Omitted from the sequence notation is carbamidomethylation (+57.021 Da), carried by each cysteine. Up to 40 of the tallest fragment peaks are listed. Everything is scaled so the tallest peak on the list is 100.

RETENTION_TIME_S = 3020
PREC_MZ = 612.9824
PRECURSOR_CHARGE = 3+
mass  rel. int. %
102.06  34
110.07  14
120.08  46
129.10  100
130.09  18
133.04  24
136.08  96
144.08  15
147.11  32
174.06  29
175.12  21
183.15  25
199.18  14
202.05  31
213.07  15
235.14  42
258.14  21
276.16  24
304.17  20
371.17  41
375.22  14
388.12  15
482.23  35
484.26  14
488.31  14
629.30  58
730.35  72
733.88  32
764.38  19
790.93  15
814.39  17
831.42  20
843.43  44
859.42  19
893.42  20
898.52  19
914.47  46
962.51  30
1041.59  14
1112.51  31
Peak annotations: 102.06: immonium E | 129.10: y1-18 | 130.09: y1-17 | 147.11: y1 | 258.14: y2-18 | 276.16: y2 | 304.17: a2 | 375.22: y3 | 488.31: y4 | 764.38: y6 | 814.39: b6-17 | 831.42: b6 | 893.42: y7
Putative IDs:
1) W(+31.99)LIKEELEEM(+15.99)LVEK - 90%
Molecular formula: C82H133N17O28S
Monoisotopic mass: 1835.9227 Da
Precursor mass error: +1.5 ppm
Matched intensity: 29%
Backbone bonds with an ion: 7 of 13
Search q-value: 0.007
Protein: Small ribosomal subunit protein uS9m (MRPS9, P82933)
Position in protein: 199-212
Taxon: Homo sapiens
Neutral mass: 1835.925 Da
Order not fixed by the main ion series: W1-E6, E9-M10

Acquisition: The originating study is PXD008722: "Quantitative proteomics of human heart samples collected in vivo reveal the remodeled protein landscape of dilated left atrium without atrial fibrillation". Sampled organism(s): Homo sapiens. Deep label-free proteomics of cardiac biopsies taken during mitral valve surgery from patients with mitral valve regurgitation and dilated left atrium but no atrial fibrillation, comparing right atrium, left atrium and left ventricle. These runs cover only right atrial biopsies from three individuals, each pre-fractionated into 12 high-pH fractions. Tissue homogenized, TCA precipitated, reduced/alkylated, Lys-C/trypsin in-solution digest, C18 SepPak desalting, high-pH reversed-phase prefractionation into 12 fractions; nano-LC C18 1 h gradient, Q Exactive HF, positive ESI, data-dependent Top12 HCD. Experimental condition: material: right atrium biopsy; clinical group: mitral valve regurgitation; fraction: 7. Proteins were digested with trypsin. Fragmentation = HCD.